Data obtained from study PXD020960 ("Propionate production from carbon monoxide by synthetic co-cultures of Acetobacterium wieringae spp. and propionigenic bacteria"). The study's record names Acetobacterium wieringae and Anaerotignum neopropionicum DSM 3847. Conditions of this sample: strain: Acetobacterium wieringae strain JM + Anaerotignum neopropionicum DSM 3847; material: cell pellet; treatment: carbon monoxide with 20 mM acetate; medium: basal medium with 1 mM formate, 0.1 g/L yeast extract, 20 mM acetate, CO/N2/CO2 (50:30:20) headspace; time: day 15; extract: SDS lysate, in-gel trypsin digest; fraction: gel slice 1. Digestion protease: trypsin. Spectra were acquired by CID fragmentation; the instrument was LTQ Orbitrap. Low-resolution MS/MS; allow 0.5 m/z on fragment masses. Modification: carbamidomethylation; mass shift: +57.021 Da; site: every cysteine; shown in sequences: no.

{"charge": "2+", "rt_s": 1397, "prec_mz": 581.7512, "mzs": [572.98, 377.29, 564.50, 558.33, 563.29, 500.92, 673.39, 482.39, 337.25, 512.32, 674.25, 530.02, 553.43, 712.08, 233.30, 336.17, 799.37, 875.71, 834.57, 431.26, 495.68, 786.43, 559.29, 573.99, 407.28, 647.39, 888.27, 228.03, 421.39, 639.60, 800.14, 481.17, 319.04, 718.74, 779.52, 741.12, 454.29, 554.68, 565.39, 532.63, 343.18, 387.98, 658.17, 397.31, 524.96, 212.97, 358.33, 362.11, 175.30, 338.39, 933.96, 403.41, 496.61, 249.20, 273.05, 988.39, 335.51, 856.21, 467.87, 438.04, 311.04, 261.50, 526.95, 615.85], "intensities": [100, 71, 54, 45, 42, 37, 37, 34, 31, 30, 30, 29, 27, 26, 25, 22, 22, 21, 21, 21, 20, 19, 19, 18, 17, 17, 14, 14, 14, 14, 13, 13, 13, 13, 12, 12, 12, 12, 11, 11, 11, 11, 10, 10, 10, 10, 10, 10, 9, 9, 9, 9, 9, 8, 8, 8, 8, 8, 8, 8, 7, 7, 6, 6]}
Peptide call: NDFIDHMDR (99%)
Modifications: none; Formula: C48H71N15O17S; Precursor mass error: +0.5 ppm; Taxon: Anaerotignum neopropionicum; Precursor neutral mass: 1161.488 Da
Peak assignments: y1 = 175.30, y3 = 421.39, y4 = 558.33, y5 = 673.39, y5^2+ = 337.25, y6 = 786.43, y8^2+ = 524.96, b3 = 377.29, b8 = 988.39, precursor-H2O^2+ = 572.98, y4 13C = 559.29